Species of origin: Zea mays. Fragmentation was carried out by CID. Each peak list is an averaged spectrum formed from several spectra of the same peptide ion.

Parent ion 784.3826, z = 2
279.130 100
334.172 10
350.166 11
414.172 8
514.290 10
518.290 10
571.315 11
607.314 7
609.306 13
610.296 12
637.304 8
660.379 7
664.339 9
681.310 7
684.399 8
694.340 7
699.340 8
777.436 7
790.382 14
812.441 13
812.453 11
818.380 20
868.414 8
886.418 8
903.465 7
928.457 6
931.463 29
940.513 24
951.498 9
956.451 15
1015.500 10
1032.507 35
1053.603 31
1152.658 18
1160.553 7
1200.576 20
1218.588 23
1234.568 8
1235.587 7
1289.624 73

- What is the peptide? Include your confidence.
  GYLAFEHITWAPY
Assignment confidence: confident
Competing matches: -

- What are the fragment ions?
  y2: 279.130
b3: 334.172
y3: 350.166
internal FEH: 414.172
y5: 637.304
b6: 681.310
a7: 790.382
b7: 818.380
a8: 903.465
b8: 931.463
b9: 1032.507
b10-H2O: 1200.576
b10: 1218.588
y10: 1234.568
y10 13C: 1235.587
b11: 1289.624

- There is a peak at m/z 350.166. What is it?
  The ion y3 accounts for m/z 350.166: the last 3 residues (APY), charge 1+.

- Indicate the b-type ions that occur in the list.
  b3, b6, b7, b8, b9, b10 and b11.

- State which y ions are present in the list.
  y2, y3, y5 and y10.

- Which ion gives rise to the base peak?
  The peak at m/z 279.130 belongs to y2, i.e. the last 2 residues (PY), charge 1+.